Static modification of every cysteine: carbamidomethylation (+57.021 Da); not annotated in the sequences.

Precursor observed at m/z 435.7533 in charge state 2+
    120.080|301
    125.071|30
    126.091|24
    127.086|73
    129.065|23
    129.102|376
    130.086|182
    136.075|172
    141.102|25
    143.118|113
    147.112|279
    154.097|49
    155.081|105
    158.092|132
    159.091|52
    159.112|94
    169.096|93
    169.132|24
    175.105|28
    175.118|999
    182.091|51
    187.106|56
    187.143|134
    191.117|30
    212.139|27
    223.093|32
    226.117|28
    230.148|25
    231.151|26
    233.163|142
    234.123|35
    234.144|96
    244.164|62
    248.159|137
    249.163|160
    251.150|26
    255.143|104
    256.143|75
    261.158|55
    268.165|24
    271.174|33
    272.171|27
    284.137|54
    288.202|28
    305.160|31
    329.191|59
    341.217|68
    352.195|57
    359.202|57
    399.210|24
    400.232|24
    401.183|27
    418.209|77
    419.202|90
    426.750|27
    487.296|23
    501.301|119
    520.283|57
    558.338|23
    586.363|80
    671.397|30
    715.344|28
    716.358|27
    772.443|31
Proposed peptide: QAGLPAVSK
Match probability: 0.98
Alternatives: none found
Formula: C38H67N11O12
Calculated monoisotopic mass: 869.4971 Da
Precursor mass error: -5.8 ppm
Bond coverage: 4 of 8
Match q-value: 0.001
Source protein: TRPM8 channel-associated factor 2 (Tcaf2, Q921K8)
Position in protein: 472-480
Measured neutral mass: 869.492 Da
Residues whose order the peaks leave open: Q1-A2, G3-L4, P5-V7
Fragment matches: 129.102 y1-18, 130.086 y1-17, 147.112 y1, 182.091 b2-18, 234.144 y2, 352.195 b4-18, 426.750 precursor-18^2+, 501.301 y5, 520.283 b6-18, 671.397 y7

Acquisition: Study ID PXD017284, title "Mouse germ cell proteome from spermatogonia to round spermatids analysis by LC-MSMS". The sample analysed here came from Mus musculus. Sample conditions: material: male germ cells; fraction: fraction 3. Digestion of the proteins employed trypsin. Spectra were recorded on Q Exactive HF using HCD fragmentation.